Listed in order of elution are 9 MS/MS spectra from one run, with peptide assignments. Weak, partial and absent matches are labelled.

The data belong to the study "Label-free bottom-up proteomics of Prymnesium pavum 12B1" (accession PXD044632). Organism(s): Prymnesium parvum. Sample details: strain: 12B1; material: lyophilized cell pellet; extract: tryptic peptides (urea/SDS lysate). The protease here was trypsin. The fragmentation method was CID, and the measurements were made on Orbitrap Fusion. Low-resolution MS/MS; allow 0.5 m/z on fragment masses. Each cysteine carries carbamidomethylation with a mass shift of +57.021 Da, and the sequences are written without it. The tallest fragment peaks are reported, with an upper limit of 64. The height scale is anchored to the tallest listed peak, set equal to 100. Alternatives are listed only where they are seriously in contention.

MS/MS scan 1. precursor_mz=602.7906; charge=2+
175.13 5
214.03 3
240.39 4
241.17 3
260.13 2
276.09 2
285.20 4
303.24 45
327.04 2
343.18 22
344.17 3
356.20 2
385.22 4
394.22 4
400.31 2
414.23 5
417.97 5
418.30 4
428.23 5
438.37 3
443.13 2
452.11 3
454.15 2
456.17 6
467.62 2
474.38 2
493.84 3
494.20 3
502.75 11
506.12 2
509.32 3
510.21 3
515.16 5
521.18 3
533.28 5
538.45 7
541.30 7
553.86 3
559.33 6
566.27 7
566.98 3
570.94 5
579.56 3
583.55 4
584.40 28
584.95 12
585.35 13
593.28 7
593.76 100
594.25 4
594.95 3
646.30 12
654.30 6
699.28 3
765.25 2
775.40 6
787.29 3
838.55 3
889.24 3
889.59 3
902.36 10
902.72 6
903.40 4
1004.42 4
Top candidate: EATQELDDKR
Assignment confidence: 0.99
Alternatives: -
PTMs: none
Molecular formula: C48H81N15O21
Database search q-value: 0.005
Protein match: Myosin motor domain-containing protein (AB1Y20_003988, A0AB34J8H1)
Measured neutral mass: 1203.567 Da
Peak labels:
175.13 5 y1
214.03 3 n/a
240.39 4 n/a
241.17 3 n/a
260.13 2 n/a
276.09 2 n/a
285.20 4 n/a
303.24 45 y2
327.04 2 n/a
343.18 22 n/a
344.17 3 n/a
356.20 2 n/a
385.22 4 n/a
394.22 4 n/a
400.31 2 y3-H2O
414.23 5 n/a
417.97 5 n/a
418.30 4 y3
428.23 5 n/a
438.37 3 n/a
443.13 2 n/a
452.11 3 n/a
454.15 2 n/a
456.17 6 n/a
467.62 2 n/a
474.38 2 n/a
493.84 3 n/a
494.20 3 n/a
502.75 11 y8++
506.12 2 n/a
509.32 3 n/a
510.21 3 n/a
515.16 5 n/a
521.18 3 n/a
533.28 5 y4
538.45 7 n/a
541.30 7 b5-H2O
553.86 3 n/a
559.33 6 b5
566.27 7 n/a
566.98 3 n/a
570.94 5 n/a
579.56 3 n/a
583.55 4 n/a
584.40 28 n/a
584.95 12 n/a
585.35 13 n/a
593.28 7 n/a
593.76 100 prec-H2O++
594.25 4 n/a
594.95 3 n/a
646.30 12 y5
654.30 6 b6-H2O
699.28 3 n/a
765.25 2 n/a
775.40 6 y6
787.29 3 b7
838.55 3 n/a
889.24 3 n/a
889.59 3 n/a
902.36 10 b8
902.72 6 n/a
903.40 4 n/a
1004.42 4 y8

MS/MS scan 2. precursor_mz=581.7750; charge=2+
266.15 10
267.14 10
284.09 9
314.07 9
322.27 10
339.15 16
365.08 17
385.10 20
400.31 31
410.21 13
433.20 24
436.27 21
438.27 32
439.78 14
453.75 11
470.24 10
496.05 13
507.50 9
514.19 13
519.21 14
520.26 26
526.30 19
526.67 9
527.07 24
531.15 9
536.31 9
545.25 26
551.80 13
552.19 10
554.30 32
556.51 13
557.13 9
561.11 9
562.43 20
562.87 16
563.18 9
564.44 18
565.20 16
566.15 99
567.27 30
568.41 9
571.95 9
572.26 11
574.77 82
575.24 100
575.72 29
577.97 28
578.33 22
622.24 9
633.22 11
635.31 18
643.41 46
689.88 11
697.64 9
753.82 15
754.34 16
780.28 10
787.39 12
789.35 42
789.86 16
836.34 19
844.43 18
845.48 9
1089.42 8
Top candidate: unknown
Measured neutral mass: 1161.535 Da

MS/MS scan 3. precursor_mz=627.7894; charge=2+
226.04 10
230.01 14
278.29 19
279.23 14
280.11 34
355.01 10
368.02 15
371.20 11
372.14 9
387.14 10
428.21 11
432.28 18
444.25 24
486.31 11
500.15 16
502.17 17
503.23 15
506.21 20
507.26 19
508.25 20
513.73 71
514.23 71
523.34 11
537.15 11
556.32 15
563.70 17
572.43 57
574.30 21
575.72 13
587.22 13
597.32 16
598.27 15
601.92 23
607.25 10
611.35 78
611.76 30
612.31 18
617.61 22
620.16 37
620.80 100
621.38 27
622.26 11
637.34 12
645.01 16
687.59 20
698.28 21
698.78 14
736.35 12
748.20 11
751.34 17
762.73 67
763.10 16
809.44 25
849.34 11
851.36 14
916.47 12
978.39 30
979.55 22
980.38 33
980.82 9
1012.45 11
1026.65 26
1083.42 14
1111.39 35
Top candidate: no confident match
Measured neutral mass: 1253.564 Da

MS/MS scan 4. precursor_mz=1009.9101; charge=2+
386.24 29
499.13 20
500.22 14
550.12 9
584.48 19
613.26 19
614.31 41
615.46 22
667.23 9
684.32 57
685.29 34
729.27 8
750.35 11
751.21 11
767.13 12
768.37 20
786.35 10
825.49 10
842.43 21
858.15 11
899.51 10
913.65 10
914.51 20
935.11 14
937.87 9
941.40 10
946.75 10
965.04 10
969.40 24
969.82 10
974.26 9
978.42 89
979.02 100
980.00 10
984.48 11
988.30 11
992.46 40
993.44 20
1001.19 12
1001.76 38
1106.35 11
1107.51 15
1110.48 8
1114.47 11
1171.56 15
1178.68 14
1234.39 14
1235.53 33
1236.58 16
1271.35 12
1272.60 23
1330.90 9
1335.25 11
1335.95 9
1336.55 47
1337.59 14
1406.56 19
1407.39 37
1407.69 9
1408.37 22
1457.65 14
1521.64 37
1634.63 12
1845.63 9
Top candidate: no confident match
Measured neutral mass: 2017.806 Da

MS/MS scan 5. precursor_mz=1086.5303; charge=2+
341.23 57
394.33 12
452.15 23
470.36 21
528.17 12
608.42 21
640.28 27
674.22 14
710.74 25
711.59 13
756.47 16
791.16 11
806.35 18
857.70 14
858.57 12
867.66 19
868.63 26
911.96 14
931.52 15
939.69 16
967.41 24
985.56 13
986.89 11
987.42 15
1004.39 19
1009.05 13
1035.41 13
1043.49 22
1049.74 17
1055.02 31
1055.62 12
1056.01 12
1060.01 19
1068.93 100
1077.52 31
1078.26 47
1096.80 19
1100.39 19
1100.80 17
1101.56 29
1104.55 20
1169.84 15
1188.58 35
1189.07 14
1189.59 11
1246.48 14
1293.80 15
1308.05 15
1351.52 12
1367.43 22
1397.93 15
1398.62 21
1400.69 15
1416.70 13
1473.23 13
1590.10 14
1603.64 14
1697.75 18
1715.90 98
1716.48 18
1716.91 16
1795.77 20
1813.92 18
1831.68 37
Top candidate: unidentified
Measured neutral mass: 2171.046 Da

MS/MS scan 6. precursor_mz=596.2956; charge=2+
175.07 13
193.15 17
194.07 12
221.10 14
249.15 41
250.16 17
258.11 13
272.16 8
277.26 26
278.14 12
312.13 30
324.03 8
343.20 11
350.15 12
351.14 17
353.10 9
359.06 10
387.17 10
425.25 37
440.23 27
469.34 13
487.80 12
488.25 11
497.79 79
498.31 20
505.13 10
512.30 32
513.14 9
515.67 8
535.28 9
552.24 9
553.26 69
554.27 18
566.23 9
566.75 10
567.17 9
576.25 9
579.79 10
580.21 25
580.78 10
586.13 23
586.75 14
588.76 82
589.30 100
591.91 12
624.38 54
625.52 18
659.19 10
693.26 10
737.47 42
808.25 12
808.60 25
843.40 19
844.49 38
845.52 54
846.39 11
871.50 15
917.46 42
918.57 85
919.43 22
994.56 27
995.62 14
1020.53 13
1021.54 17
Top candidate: unassigned
Measured neutral mass: 1190.577 Da

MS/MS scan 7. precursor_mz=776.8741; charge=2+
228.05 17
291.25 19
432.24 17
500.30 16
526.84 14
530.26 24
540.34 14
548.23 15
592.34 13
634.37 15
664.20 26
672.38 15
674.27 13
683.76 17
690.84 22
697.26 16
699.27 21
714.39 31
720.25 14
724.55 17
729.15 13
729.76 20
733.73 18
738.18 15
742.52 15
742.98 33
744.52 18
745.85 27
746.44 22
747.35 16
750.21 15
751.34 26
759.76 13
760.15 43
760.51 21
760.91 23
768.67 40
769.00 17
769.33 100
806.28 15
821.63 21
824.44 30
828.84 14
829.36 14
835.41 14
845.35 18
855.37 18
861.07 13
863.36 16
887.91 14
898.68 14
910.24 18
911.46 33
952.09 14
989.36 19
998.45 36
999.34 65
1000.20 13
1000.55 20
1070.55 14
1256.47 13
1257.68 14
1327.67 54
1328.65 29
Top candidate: no peptide assigned
Measured neutral mass: 1551.734 Da

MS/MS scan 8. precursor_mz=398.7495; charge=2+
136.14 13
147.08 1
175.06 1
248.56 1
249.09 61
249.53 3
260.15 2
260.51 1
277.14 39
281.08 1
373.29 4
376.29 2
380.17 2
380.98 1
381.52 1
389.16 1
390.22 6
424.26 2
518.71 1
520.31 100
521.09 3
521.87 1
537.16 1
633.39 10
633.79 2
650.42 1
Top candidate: no peptide assigned
Measured neutral mass: 795.484 Da

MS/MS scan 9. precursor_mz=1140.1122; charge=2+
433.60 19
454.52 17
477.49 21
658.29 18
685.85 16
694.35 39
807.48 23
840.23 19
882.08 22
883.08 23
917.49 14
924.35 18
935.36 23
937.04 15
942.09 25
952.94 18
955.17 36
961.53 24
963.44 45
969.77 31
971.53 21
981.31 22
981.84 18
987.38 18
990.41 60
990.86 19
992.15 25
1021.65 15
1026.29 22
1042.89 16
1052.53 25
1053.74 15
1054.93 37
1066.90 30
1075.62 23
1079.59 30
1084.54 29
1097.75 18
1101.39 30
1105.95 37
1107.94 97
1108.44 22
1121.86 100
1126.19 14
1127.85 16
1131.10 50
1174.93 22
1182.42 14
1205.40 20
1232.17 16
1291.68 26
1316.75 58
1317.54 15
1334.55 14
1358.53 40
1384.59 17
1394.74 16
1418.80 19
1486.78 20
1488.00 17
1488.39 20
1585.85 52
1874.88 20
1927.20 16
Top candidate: AVEAPAPEVVPVGGAAAVPSYLSK
Assignment confidence: 0.85
Alternatives: -
PTMs: none
Molecular formula: C104H167N25O32
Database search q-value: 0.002
Protein match: Arf-GAP domain-containing protein (AB1Y20_011193, A0AB34IL59)
Measured neutral mass: 2278.210 Da
Peak labels:
433.60 19 n/a
454.52 17 n/a
477.49 21 n/a
658.29 18 n/a
685.85 16 n/a
694.35 39 y6
807.48 23 n/a
840.23 19 n/a
882.08 22 n/a
883.08 23 n/a
917.49 14 y9-H2O
924.35 18 n/a
935.36 23 y9 or a10
937.04 15 n/a
942.09 25 n/a
952.94 18 n/a
955.17 36 y20++
961.53 24 n/a
963.44 45 b10
969.77 31 n/a
971.53 21 n/a
981.31 22 n/a
981.84 18 n/a
987.38 18 n/a
990.41 60 y21++
990.86 19 n/a
992.15 25 n/a
1021.65 15 n/a
1026.29 22 n/a
1042.89 16 n/a
1052.53 25 n/a
1053.74 15 n/a
1054.93 37 y22++
1066.90 30 n/a
1075.62 23 n/a
1079.59 30 n/a
1084.54 29 n/a
1097.75 18 n/a
1101.39 30 n/a
1105.95 37 n/a
1107.94 97 n/a
1108.44 22 n/a
1121.86 100 n/a
1126.19 14 n/a
1127.85 16 n/a
1131.10 50 prec-H2O++
1174.93 22 n/a
1182.42 14 n/a
1205.40 20 n/a
1232.17 16 n/a
1291.68 26 n/a
1316.75 58 y14
1317.54 15 n/a
1334.55 14 n/a
1358.53 40 n/a
1384.59 17 n/a
1394.74 16 n/a
1418.80 19 n/a
1486.78 20 b17
1488.00 17 n/a
1488.39 20 n/a
1585.85 52 b18
1874.88 20 n/a
1927.20 16 n/a